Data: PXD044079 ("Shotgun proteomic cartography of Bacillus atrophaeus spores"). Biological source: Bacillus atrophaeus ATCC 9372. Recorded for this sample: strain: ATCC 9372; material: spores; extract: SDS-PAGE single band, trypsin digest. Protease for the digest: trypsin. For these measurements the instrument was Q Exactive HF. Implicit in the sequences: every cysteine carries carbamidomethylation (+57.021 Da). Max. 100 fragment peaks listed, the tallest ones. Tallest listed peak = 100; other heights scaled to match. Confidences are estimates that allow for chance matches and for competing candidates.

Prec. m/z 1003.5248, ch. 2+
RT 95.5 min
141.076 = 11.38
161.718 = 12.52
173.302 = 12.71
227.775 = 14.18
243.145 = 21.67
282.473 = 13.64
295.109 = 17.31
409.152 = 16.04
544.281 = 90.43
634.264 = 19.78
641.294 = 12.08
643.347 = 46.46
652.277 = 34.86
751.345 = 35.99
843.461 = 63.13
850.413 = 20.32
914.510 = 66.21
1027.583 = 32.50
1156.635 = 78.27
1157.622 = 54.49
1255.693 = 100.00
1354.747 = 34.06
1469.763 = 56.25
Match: MYNKDVVELASIVPNGTR
Estimated probability: 99%
Modified residues: none
Error: +2.4 ppm
Measured neutral mass: 2005.035 Da
Ions assigned: 544.281 is y_5, 643.347 is y_6, 843.461 is y_8, 914.510 is y_9, 1027.583 is y_10, 1156.635 is y_11, 1255.693 is y_12, 1354.747 is y_13, 1469.763 is y_14, 295.109 is b_2, 409.152 is b_3, 652.277 is b_5, 751.345 is b_6, 850.413 is b_7, 634.264 is b_5-H2O, 243.145 is int NK